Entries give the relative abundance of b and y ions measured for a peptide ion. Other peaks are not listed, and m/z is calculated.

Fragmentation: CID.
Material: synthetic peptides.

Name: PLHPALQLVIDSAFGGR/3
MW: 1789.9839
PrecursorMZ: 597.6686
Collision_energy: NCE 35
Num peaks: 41
175.119 1 y1
211.144 1 b2
232.140 3 y2
254.137 1 y5++
258.650 1 b5++
289.162 15 y3
297.653 1 y6++
315.192 1 b6++
348.203 2 b3
355.167 1 y7++
379.221 6 b7++
411.709 11 y8++
436.230 100 y4
445.256 1 b4
461.243 4 y9++
485.298 94 b9++
507.267 21 y5
516.293 2 b5
517.785 3 y10++
541.840 29 b10++
581.814 2 y11++
594.299 3 y6
629.377 7 b6
638.356 1 y12++
642.869 13 b12++
678.388 22 b13++
709.326 47 y7
722.401 4 y14++
751.922 26 b14++
757.436 9 b7
780.433 8 b15++
790.931 1 y15++
808.943 3 b16++
822.410 45 y8
870.520 18 b8
921.479 6 y9
969.588 17 b9
1034.563 2 y10
1082.672 1 b10
1197.699 1 b11
1284.731 1 b12

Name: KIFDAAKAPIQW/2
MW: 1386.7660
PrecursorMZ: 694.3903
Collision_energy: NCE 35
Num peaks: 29
205.097 5 y1
242.186 9 b2
323.682 1 b6++
333.156 18 y2
389.255 10 b3
407.235 1 y7++
423.248 1 b8++
446.240 4 y3
471.774 4 b9++
500.267 5 y9++
504.282 39 b4
528.316 7 b10++
543.293 57 y4
575.319 22 b5
592.345 100 b11++
614.330 39 y5
630.343 9 y11++
646.356 40 b6
742.425 26 y6
774.451 28 b7
813.462 38 y7
845.488 53 b8
884.499 49 y8
942.541 12 b9
999.526 23 y9
1055.625 59 b10
1146.594 52 y10
1183.683 10 b11
1259.678 19 y11

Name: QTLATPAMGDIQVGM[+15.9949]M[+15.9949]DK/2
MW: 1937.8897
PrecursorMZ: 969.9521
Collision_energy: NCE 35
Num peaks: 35
343.198 2 b3
409.175 2 y3
414.235 5 b4
515.282 11 b5
534.739 2 y9++
556.211 2 y4
563.249 2 y10++
613.232 23 y5
683.372 2 b7
712.300 31 y6
712.815 31 y13++
763.338 14 y14++
798.857 6 y15++
814.413 10 b8
840.359 15 y7
855.399 28 y16++
871.434 5 b9
905.923 7 y17++
953.443 35 y8
986.461 3 b10
1068.470 6 y9
1099.545 6 b11
1125.491 28 y10
1227.604 5 b12
1256.532 14 y11
1326.672 8 b13
1327.569 8 y12
1383.694 2 b14
1424.622 100 y13
1525.670 17 y14
1530.729 2 b15
1596.707 6 y15
1677.765 1 b16
1709.791 1 y16
1792.791 3 b17

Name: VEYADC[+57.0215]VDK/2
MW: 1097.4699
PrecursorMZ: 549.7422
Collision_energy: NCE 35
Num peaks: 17
229.118 27 b2
262.140 2 y2
354.155 1 y6++
361.208 1 y3
392.182 6 b3
435.687 6 y7++
463.219 4 b4
500.208 1 y8++
521.239 4 y4
578.246 2 b5
636.266 10 y5
707.303 16 y6
738.276 1 b6
837.345 2 b7
870.366 100 y7
952.372 2 b8
999.409 3 y8

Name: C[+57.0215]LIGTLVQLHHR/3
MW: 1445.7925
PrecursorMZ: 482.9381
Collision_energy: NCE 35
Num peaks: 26
175.119 1 y1
225.122 1 y3++
274.122 14 b2
281.664 1 y4++
312.178 2 y2
345.693 1 y5++
387.206 10 b3
395.228 2 y6++
444.228 1 b4
449.237 2 y3
451.770 2 y7++
502.293 3 y8++
530.804 52 y9++
545.275 1 b5
562.321 1 y4
568.318 1 b10++
587.346 100 y10++
636.848 1 b11++
643.888 2 y11++
658.359 1 b6
690.379 2 y5
757.428 1 b7
789.448 1 y6
885.486 1 b8
902.532 1 y7
998.570 1 b9

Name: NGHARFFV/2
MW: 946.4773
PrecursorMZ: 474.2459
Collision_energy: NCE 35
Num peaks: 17
172.072 1 b2
265.155 3 y2
309.131 8 b3
320.184 1 y5++
342.172 6 b6++
380.168 4 b4
388.714 100 y6++
412.223 2 y3
415.706 50 b7++
417.224 16 y7++
536.269 3 b5
568.324 6 y4
639.361 25 y5
683.337 4 b6
776.420 3 y6
830.406 2 b7
833.442 1 y7

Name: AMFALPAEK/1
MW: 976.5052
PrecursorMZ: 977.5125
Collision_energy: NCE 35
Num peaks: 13
276.155 1 y2
347.193 3 y3
350.153 4 b3
421.190 9 b4
444.245 100 y4
534.274 10 b5
557.329 8 y5
628.366 7 y6
631.327 2 b6
702.364 3 b7
775.435 9 y7
831.407 9 b8
906.475 1 y8